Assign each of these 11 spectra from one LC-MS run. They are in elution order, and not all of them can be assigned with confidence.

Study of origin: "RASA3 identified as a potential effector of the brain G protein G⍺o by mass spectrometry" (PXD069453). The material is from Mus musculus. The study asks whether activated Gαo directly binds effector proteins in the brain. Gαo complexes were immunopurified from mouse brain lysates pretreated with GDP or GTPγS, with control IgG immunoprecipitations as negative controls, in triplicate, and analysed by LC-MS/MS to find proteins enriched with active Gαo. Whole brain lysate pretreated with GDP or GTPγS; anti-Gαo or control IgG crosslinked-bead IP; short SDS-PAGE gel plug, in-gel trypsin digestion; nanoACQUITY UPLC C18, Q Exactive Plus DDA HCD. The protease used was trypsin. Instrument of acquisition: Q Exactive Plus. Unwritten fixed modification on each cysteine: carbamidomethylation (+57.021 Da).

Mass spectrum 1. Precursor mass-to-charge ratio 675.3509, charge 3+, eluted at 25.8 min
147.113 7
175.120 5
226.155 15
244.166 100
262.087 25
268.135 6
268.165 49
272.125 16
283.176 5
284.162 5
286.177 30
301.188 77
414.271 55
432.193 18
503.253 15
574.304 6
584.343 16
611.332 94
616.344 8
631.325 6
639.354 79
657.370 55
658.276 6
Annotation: none made
Proposed sequence: unidentified

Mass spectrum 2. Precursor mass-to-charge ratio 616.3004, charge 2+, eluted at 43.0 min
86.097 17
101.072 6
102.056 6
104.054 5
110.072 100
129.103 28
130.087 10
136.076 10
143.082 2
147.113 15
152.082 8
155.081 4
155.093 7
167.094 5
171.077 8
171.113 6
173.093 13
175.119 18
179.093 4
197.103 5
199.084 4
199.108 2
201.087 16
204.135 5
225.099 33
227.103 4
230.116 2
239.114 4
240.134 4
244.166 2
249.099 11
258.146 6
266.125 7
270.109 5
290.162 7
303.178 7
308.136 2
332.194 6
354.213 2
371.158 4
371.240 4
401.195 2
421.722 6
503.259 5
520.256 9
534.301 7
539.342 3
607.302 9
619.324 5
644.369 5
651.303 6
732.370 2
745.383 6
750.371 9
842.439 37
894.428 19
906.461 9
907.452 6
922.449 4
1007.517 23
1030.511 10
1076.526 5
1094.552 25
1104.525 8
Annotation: none made
Proposed sequence: no confident match

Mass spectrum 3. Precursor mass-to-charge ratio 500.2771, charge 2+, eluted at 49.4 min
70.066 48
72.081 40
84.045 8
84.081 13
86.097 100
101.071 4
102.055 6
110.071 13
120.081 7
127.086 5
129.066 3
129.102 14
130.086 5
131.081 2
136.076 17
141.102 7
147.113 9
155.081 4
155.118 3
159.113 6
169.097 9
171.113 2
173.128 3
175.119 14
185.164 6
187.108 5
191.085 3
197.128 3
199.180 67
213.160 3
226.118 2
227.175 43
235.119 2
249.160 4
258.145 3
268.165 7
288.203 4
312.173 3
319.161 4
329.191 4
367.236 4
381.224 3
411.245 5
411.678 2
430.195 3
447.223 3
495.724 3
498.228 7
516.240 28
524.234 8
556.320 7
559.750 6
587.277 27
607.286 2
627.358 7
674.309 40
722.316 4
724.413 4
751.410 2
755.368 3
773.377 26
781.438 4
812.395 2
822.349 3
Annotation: none made
Proposed sequence: not identified

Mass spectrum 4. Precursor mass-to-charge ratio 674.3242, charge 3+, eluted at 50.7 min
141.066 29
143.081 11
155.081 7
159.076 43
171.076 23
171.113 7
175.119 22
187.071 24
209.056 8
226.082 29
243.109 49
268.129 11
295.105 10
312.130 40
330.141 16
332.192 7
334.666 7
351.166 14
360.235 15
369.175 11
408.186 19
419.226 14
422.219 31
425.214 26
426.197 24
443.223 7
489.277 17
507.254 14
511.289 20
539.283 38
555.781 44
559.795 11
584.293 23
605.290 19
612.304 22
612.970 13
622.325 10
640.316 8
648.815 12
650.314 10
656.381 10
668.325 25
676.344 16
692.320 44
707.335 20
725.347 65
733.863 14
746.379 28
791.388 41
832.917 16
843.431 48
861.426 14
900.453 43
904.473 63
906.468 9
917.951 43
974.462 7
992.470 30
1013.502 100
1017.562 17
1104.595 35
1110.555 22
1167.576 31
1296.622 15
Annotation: none made
Proposed sequence: unknown

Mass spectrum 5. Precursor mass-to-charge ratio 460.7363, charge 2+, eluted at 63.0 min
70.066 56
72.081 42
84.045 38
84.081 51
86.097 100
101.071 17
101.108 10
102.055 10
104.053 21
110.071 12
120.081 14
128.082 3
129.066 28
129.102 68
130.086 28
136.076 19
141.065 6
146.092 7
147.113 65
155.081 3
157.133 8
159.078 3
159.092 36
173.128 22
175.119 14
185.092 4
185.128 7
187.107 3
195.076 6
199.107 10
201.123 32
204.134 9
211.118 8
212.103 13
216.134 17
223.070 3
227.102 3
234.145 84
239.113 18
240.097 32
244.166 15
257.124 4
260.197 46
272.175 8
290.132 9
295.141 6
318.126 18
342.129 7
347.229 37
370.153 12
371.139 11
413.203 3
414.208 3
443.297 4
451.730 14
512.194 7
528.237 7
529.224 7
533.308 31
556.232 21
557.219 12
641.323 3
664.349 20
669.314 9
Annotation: none made
Proposed sequence: not identified

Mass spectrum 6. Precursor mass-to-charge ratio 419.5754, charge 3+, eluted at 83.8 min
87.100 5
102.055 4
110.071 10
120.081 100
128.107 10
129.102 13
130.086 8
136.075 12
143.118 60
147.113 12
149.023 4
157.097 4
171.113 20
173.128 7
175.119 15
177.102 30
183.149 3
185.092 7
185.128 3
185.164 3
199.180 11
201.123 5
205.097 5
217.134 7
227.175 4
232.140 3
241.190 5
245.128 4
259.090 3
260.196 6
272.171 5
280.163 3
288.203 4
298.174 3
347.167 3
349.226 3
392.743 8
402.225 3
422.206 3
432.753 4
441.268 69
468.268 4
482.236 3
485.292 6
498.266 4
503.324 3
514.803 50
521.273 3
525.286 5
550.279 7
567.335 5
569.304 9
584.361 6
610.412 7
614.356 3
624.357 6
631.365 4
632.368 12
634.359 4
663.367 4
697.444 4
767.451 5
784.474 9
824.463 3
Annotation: none made
Proposed sequence: unassigned

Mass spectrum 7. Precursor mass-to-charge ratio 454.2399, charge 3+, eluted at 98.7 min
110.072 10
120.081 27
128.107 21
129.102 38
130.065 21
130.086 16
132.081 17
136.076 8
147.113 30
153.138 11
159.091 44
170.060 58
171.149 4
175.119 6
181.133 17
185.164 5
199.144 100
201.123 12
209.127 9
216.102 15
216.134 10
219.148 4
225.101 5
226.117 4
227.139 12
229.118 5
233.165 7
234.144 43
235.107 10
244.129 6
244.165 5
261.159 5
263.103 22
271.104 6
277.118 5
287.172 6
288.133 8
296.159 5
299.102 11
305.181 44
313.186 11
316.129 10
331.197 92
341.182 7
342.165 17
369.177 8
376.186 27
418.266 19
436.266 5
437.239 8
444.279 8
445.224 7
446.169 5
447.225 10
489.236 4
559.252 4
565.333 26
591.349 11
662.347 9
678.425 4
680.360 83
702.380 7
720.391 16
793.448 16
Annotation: y1 +K at 147.113; y2 +S at 234.144; y3 +A at 305.181; y4 +L at 418.266; b2 +TV at 201.123; y1-H2O at 129.102; y1-NH3 at 130.086; y2-H2O at 216.134; y3-H2O at 287.172
Proposed sequence: TVDSAEPRSLASK - good
Theoretical neutral mass: 1359.6994 Da
Explained intensity: 20%
From protein: Sperm equatorial segment protein 1 (Spesp1, Q9D5A0)
Species: Mus musculus
Residues the ladder does not order: T1-V2, D3-S9

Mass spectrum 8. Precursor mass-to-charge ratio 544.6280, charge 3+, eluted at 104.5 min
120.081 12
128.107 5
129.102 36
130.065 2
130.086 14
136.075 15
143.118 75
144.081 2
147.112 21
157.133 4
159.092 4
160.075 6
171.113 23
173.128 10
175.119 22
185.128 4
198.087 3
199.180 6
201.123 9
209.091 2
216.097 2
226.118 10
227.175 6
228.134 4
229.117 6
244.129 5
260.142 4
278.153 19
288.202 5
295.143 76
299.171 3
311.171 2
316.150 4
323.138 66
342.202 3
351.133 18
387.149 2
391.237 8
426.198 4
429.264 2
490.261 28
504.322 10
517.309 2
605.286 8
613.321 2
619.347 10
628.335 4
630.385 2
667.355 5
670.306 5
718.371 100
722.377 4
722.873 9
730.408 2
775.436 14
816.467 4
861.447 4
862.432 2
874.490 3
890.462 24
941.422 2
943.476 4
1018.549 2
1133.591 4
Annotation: none made
Proposed sequence: no confident match

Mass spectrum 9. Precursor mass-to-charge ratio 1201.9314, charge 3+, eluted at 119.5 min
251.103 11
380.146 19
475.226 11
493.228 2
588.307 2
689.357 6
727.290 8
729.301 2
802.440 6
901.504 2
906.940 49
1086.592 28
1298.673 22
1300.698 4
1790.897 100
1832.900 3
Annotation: none made
Proposed sequence: no peptide assigned

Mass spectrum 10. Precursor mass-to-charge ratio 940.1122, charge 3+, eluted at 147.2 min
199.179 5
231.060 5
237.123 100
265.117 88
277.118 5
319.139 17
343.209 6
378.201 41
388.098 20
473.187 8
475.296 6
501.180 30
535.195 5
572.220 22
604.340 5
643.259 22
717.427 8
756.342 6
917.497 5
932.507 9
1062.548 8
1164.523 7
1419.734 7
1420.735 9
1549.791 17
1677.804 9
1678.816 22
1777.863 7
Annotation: none made
Proposed sequence: unknown

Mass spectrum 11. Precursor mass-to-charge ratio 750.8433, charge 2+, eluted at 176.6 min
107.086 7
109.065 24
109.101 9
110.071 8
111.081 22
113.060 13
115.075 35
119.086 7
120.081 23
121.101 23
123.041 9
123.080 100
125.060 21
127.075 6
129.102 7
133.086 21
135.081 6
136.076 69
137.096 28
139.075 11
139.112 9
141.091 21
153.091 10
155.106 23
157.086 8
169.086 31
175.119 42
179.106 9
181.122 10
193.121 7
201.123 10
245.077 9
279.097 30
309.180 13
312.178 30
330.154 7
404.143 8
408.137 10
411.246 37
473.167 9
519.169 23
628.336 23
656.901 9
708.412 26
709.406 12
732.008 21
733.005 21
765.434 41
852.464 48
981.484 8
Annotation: none made
Proposed sequence: unknown